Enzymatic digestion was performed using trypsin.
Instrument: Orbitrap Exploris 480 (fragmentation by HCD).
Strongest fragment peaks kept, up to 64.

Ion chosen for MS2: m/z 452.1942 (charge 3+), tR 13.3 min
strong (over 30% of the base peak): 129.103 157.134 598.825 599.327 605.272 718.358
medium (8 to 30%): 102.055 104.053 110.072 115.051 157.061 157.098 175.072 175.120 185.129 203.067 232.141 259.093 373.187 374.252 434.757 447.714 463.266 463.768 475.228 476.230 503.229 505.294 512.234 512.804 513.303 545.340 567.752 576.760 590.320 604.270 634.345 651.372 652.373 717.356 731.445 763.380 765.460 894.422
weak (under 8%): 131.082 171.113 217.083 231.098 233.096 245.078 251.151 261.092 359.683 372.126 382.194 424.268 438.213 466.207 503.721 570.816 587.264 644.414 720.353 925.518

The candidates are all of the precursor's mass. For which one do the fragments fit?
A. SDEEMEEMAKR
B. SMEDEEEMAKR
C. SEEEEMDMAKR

Candidate A. Per candidate, the matched b and y ions number 10 for A, 6 for B and 4 for C.

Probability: 99%
Interpreted peaks: 102.055 (imm. E) | 104.053 (imm. M) | 175.072 (a2) | 175.120 (y1) | 203.067 (b2) | 373.187 (y6-H2O 2+) | 374.252 (y3) | 382.194 (y6 2+) | 447.714 (y7 2+) | 503.229 (y8-H2O 2+) | 503.721 (y8-NH3 2+) | 505.294 (y4) | 512.234 (y8 2+) | 567.752 (y9-H2O 2+) | 576.760 (y9 2+) | 763.380 (y6) | 894.422 (y7)